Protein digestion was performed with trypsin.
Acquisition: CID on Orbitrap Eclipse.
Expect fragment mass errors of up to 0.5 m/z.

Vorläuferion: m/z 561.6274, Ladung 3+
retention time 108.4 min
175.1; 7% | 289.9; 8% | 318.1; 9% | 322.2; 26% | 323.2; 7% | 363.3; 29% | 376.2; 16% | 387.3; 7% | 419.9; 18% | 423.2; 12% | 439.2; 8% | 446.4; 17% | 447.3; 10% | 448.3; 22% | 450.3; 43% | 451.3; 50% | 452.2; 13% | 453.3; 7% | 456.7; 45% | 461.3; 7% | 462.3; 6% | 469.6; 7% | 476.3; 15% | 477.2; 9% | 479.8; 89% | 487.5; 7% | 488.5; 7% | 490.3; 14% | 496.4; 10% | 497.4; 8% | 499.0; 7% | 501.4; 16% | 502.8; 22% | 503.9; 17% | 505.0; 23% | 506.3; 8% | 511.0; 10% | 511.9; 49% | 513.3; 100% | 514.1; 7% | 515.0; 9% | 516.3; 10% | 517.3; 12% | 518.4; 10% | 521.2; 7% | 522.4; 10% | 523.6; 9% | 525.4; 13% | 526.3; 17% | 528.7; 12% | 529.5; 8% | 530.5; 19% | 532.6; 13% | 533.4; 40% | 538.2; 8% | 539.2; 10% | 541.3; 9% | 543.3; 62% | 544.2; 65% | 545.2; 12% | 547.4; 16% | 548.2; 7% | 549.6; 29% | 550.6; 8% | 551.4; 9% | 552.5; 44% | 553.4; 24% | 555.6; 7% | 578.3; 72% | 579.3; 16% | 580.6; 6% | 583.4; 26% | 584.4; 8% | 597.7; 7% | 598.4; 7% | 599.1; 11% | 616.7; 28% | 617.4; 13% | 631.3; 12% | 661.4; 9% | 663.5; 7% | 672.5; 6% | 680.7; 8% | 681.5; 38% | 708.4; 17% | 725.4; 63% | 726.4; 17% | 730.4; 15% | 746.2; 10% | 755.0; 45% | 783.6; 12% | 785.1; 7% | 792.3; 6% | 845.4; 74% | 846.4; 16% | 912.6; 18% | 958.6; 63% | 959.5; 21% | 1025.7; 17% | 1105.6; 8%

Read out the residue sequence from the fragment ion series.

Precursor at m/z 561.6274 and 3+, hence neutral mass 1681.860 Da.

y ladder, starting at 19.018 for water plus a proton, read from the C-terminus:
y1 175.1: +156.1 = R
y2 322.2: +147.1 = F
y3 450.3: +128.1 = Q
y4 578.3: +128.0 = Q
y5 725.4: +147.1 = F
Between the last y ion and the whole peptide (MH+): 957.5 = a gap that this step does not resolve

b series, N-terminal residue first, counted from a proton (1.007):
b2 583.4: +582.4 = possibly D + Y, or F + M, or M + M(+15.99), after taking off the terminal +304.21
b3 730.4: +147.0 = F
b4 845.4: +115.0 = D
b5 958.6: +113.2 = L/I
b6 1105.6: +147.0 = F

Result: [gap 582.4]FDLFQQFR, incomplete where a mass is shown. Any L could be I.

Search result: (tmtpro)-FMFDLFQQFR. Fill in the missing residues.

Gap 582.4 -> (tmtpro)-FM (582.316)
Calculated mass 1681.861 Da; observed 1681.860 Da.

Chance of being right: 99%
What each peak is:
* 175.1 = y1
* 289.9 = y4++
* 322.2 = y2
* 363.3 = y5++
* 419.9 = y6++
* 450.3 = y3
* 479.8 = b5++
* 544.2 = b6-H2O++
* 578.3 = y4
* 579.3 = y4 iso1
* 583.4 = b2
* 584.4 = b2 iso1
* 617.4 = b7++
* 672.5 = b8-H2O++
* 681.5 = b8++
* 708.4 = y5-NH3
* 725.4 = y5
* 726.4 = y5 iso1
* 730.4 = b3
* 755.0 = b9++
* 845.4 = b4
* 846.4 = b4 iso1
* 958.6 = b5
* 959.5 = b5 iso1
* 1105.6 = b6